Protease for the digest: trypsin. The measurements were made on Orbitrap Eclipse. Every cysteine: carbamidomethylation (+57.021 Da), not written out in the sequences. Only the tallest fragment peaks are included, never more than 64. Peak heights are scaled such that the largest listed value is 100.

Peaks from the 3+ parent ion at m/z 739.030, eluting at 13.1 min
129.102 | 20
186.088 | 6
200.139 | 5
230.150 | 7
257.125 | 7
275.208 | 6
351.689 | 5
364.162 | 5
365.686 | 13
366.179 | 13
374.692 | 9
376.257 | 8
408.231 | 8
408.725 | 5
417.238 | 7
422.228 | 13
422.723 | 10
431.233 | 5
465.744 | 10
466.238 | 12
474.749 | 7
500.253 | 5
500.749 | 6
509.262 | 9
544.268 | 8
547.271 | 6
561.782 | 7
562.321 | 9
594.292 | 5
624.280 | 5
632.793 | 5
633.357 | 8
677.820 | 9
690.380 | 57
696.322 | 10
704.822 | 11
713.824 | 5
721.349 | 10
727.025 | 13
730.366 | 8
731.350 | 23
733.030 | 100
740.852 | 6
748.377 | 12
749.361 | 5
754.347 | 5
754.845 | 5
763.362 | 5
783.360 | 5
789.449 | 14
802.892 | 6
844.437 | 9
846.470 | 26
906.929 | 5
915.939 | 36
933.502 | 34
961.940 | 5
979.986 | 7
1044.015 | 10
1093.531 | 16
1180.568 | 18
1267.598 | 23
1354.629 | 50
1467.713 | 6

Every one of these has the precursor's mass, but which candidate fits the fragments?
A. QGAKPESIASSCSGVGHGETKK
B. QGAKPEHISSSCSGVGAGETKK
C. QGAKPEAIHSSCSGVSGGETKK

B, QGAKPEHISSSCSGVGAGETKK. Number of matched b and y ions: 9 for A, 28 for B and 9 for C.

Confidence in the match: secure
Peak annotations: 733.030 -> prec-H2O^3; 690.380 -> y7; 1354.629 -> y14; 915.939 -> y18^2; 933.502 -> y10; 846.470 -> y9; 731.350 -> b7-NH3; 1267.598 -> y13; 129.102 -> y1-H2O; 1180.568 -> y12; 1093.531 -> y11; 789.449 -> y8; 422.228 -> b8-H2O^2; 366.179 -> b7-NH3^2; 365.686 -> b7-H2O^2; 466.238 -> b9-NH3^2; 748.377 -> b7; 704.822 -> b14-H2O^2; 465.744 -> b9-H2O^2; 422.723 -> b8-NH3^2; 1044.015 -> y21^2; 844.437 -> b8-NH3; 509.262 -> b10-H2O^2; 677.820 -> y14^2; 562.321 -> y5; 374.692 -> b7^2; 730.366 -> b7-H2O; 376.257 -> y3; 633.357 -> y6; 979.986 -> y19^2; 474.749 -> b9^2; 230.150 -> internal TK; 257.125 -> b3; 561.782 -> b11^2; 802.892 -> y16^2; 1467.713 -> y15; 547.271 -> y11^2; 186.088 -> b2; 275.208 -> y2; 754.845 -> b15-NH3^2; 906.929 -> y18-H2O^2; 632.793 -> b12-H2O^2; 713.824 -> b14^2; 961.940 -> b20-H2O^2; 594.292 -> b6-NH3; 431.233 -> b8^2; 364.162 -> internal PEH; 763.362 -> b15^2; 200.139 -> internal AK; 754.347 -> b15-H2O^2; 783.360 -> b16-NH3^2